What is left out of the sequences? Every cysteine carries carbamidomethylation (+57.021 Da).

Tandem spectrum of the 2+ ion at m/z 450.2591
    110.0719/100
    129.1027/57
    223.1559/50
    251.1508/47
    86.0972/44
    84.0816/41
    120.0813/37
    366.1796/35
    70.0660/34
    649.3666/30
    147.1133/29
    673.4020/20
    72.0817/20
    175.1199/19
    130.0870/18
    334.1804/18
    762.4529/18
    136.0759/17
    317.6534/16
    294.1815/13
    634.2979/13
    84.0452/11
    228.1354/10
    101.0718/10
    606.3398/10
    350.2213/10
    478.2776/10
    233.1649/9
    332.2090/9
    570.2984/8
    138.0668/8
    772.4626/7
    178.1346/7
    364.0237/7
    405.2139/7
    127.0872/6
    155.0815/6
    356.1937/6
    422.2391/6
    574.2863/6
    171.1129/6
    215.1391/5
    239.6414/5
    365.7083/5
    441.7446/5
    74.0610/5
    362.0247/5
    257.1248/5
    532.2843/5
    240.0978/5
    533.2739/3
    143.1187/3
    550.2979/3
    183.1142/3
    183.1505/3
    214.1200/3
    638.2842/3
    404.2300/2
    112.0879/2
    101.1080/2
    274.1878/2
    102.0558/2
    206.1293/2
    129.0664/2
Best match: HLVQQFK
Match confidence: 99%
PTMs: none
Formula: C42H66N12O10
Calculated monoisotopic mass: 898.5025 Da
Mass error: +1.3 ppm
Intensity explained: 68%
Bond coverage: 6 of 6
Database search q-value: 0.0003
Protein match: Iron-sulfur cluster biogenesis chaperone, mitochondrial (SMACR_03781, A0A8S8ZHR6)
Location: 277-283
Order not shown by the fragments: none
Identified fragments: 72.0817: imm(V), 84.0452: imm(Q-NH3), 84.0816: imm(K-NH3), 86.0972: imm(L/I), 101.0718: imm(Q), 101.1080: imm(K), 110.0719: imm(H), 120.0813: imm(F), 129.1027: y1-H2O+, 130.0870: y1-NH3+, 147.1133: y1+, 223.1559: a2+, 228.1354: VQ internal, 239.6414: b4++, 251.1508: b2+, 257.1248: QQ internal, 294.1815: y2+, 332.2090: b3-H2O+, 350.2213: b3+, 356.1937: VQQ internal, 404.2300: y3-H2O+, 405.2139: y3-NH3+, 422.2391: y3+, 441.7446: parent-NH3++, 478.2776: b4+, 532.2843: y4-H2O+, 533.2739: y4-NH3+, 550.2979: y4+, 606.3398: b5+, 649.3666: y5+, 762.4529: y6+

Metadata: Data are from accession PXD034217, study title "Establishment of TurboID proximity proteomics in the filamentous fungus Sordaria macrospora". Sample from Sordaria macrospora. Mycelium ground in liquid nitrogen, lysed, SDS-denatured; biotinylated proteins enriched on Strep-Tactin Sepharose, short SDS-PAGE, in-gel trypsin digest, C18 StageTips; nanoLC C18 50 cm, Q Exactive HF, HCD, label-free quantification (MaxQuant). Digest: trypsin. The peptides were measured on Q Exactive HF. Note that fragments of known charge are reported as if singly charged.